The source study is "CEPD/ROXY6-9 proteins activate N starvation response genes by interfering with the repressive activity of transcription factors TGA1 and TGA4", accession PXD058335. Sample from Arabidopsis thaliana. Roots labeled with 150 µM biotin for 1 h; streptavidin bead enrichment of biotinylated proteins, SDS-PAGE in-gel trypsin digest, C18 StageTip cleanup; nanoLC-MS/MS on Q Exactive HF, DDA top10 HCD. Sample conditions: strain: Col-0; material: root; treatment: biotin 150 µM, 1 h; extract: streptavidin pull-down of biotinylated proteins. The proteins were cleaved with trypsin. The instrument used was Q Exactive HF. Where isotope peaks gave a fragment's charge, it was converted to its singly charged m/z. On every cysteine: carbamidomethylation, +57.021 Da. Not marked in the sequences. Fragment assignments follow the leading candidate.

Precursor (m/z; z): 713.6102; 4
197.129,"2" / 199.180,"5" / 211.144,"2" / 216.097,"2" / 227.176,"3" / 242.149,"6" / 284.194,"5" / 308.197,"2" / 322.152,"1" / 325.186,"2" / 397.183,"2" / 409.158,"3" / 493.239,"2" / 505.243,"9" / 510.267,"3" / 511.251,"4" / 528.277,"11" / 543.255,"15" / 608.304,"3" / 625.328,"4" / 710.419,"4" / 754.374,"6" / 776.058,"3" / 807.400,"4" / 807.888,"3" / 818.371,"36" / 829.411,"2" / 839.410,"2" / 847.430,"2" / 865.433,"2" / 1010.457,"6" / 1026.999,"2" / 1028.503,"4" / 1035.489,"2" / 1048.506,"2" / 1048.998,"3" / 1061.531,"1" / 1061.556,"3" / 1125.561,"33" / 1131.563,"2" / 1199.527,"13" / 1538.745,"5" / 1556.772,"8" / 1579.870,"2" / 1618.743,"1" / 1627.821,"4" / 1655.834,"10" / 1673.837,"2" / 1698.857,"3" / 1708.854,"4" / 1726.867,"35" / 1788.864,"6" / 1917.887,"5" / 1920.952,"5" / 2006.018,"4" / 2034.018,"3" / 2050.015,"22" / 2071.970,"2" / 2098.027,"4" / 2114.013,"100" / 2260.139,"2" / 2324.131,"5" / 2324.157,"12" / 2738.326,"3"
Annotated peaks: y4 (505.243); y7 (818.371); y9 (1028.503); y10 (1125.561); y18 (1917.887); y20 (2114.013); y22 (2324.157); y27 (2738.326); b3 (242.149); b6 (528.277); b7 (625.328); b16 (1556.772); b17 (1655.834); b18 (1726.867); b20 (1920.952); y7-CH4SO (754.374); y10-CH4SO (1061.556); y20-CH4SO (2050.015); y20-H2O++ (1048.506); y20-NH3++ (1048.998); y22-CH4SO (2260.139); b6-H2O (510.267); b6-NH3 (511.251); b7-NH3 (608.304); b16-H2O (1538.745); b18-H2O (1708.854); internal-PV (197.129); internal-PI (211.144); internal-TN (216.097); internal-PIP (308.197); internal-NPI (325.186)
Peptide: IGAATNPIPVADISPTVAPPIPSEPM[Oxidation]NK plus a calcium ion in place of two protons (+37.947 Da), site not determined [90%]
Precursor neutral mass: 2850.412 Da